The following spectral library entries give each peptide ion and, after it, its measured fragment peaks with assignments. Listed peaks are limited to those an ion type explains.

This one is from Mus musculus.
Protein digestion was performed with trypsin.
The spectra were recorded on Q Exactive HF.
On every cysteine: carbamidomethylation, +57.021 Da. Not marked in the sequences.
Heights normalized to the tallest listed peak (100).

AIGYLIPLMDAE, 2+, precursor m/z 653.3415
675.30   15 = y6, 528.25   7 = internal-PLMDA, 518.30   31 = b5, 490.30   13 = a5, 457.21   62 = internal-PLMD, 447.26   11 = internal-IGYL, 405.21   71 = b4, 377.22   33 = a4, 342.18   7 = internal-PLM, 334.18   91 = internal-IGY,
318.11   11 = internal-MDA, 242.15   24 = b3, 219.10   45 = y2, 185.13   22 = b2, 157.13   53 = a2, 148.06   100 = y1, 136.08   50 = immonium Y, 130.05   33 = y1-H2O, 104.05   10 = immonium M, 102.06   18 = immonium E
Posterior probability: 99%

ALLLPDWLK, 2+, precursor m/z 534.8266
658.35   74 = y5, 561.30   8 = y4, 512.25   26 = internal-LPDW, 446.28   29 = y3, 399.17   73 = internal-PDW, 329.68   8 = y5(2+), 298.21   12 = b3, 260.20   6 = y2, 213.09   40 = internal-PD, 211.14   5 = internal-LP,
185.13   63 = b2, 185.09   4 = internal-PD-CO, 159.09   34 = immonium W, 157.13   100 = a2, 147.11   10 = y1, 130.09   6 = y1-NH3, 129.10   8 = y1-H2O
Posterior probability: 99%

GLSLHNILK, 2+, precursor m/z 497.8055
824.50   10 = y7, 735.41   7 = b7, 624.38   29 = y5, 622.33   15 = b6, 487.32   13 = y4, 478.28   17 = internal-LHNI, 452.22   31 = internal-SLHN, 365.19   27 = internal-LHN, 338.18   13 = internal-SLH, 260.20   12 = y2,
258.14   12 = b3, 240.13   10 = b3-H2O, 171.11   23 = b2, 147.11   35 = y1, 143.12   100 = a2, 130.09   37 = y1-NH3, 129.10   43 = y1-H2O, 110.07   48 = immonium H
Posterior probability: 99%